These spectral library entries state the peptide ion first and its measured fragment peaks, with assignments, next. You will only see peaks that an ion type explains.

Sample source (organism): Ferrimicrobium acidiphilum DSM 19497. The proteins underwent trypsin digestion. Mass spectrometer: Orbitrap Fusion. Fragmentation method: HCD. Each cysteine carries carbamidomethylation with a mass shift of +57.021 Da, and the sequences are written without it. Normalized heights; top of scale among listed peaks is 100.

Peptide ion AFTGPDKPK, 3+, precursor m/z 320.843
120.081	100	immonium F
127.087	7	internal GP-CO
129.102	22	y1-H2O
130.086	3	y1-NH3
131.081	10	internal TG-CO
147.113	4	y1
155.082	6	internal GP
159.076	9	internal TG
191.118	36	a2
213.087	7	internal PD
219.114	4	b2
221.129	12	internal FT-CO
226.156	9	y2-H2O
231.113	3	internal FT-H2O
244.131	5	internal DK
244.166	24	y2
249.124	3	internal FT
270.110	11	internal GPD
283.670	12	y5-H2O²⁺
292.675	30	y5²⁺
312.181	3	y6-H2O²⁺
341.183	13	internal PDK
354.251	3	y3-H2O
371.159	3	internal TGPD
371.710	5	y7²⁺
372.262	13	y3
398.206	10	internal GPDK
469.278	4	y4-H2O
487.291	16	y4
566.333	2	y5-H2O
584.345	24	y5
641.367	30	y6
742.413	9	y7
Confidence in the match: very strong

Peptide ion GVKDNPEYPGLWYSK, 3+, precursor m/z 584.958
155.081	3	internal PG
157.096	3	b2
227.102	5	internal PE
234.144	3	y2
268.165	3	b3-NH3
306.160	4	b6²⁺
341.146	2	internal NPE
362.169	4	b7-NH3²⁺
370.682	7	b7²⁺
390.165	2	internal PEY
397.207	6	y3
425.726	54	y7²⁺
443.700	2	b8-NH3²⁺
452.214	4	b8²⁺
454.245	4	internal PGLW
497.236	4	b5-NH3
507.258	6	y8²⁺
514.262	28	b5
583.287	9	y4
611.314	3	b6
617.307	7	internal PGLWY
677.327	3	y11²⁺
696.370	5	y5
704.340	3	internal PGLWYS
722.348	4	b7-H2O
723.335	6	b7-NH3
740.357	49	b7
753.392	21	y6
832.433	3	y7-H2O
850.446	100	y7
885.411	2	b8-H2O
886.401	3	b8-NH3
903.420	17	b8
1013.509	26	y8
Confidence in the match: very strong

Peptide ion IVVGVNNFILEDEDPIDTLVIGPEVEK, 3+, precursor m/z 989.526
213.160	7	b2
326.171	16	internal DPI
468.321	8	b5
601.320	24	y5
658.343	100	y6
696.394	11	b7
705.401	12	y13²⁺
771.428	66	y7
843.475	21	b8
870.491	56	y8
956.562	36	b9
1069.642	11	b10
1070.651	14	b10+i
1084.642	11	y10
1198.677	13	b11
1199.663	43	y11
1409.799	23	y13
1557.789	26	b14
Confidence in the match: very strong

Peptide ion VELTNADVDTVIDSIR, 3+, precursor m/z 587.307
175.119	5	y1
201.123	18	a2
215.103	4	internal DV
229.118	24	b2
342.201	5	b3
375.235	20	y3
402.159	4	internal TNAD
490.262	45	y4
557.291	4	b5
603.346	100	y5
628.328	6	b6
702.414	27	y6
743.358	22	b7
803.460	19	y7
825.405	5	b8-NH3
842.424	6	b8
900.478	8	y8-H2O
918.488	30	y8
957.454	7	b9
999.552	4	y9-H2O
1040.491	15	b10-H2O
1058.492	9	b10
Confidence in the match: very strong